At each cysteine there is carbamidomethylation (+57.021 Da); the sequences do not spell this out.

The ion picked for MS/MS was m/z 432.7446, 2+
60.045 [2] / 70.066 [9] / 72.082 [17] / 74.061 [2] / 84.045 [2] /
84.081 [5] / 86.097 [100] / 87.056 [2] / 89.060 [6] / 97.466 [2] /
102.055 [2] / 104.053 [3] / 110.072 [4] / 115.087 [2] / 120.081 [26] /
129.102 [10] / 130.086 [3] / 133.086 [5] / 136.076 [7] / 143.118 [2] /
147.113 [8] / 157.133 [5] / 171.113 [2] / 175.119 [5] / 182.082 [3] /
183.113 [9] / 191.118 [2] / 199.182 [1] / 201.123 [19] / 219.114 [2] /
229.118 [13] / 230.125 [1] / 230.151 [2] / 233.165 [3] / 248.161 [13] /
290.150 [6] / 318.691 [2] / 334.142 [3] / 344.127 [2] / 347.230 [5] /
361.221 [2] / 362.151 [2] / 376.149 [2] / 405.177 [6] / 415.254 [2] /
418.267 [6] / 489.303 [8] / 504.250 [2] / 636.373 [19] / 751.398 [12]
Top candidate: LDFAAVTK (99%)
Formula: C40H65N9O12
Share of listed intensity explained: 77%
Bonds covered: 7 of 7
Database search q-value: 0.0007
Precursor neutral mass: 863.475 Da
Residues the ladder does not order: none
Marked peaks:
  72.082 imm. V
  74.061 imm. T
  84.081 imm. K-NH3
  86.097 imm. L/I
  120.081 imm. F
  129.102 y1-H2O
  130.086 y1-NH3
  143.118 AV-CO internal
  147.113 y1
  171.113 AV internal
  191.118 FA-CO internal
  201.123 a2
  219.114 FA internal
  229.118 b2
  230.151 y2-H2O
  248.161 y2
  290.150 FAA internal
  318.691 y6(2+)
  334.142 DFA internal
  347.230 y3
  405.177 DFAA internal
  418.267 y4
  489.303 y5
  636.373 y6
  751.398 y7

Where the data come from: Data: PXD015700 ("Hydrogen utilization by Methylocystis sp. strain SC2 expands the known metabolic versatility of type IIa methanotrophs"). Species sampled: Methylocystis hydrogenophila. Sample details: strain: SC2; material: cells. For digestion, trypsin was used. The instrument in this experiment was Q Exactive.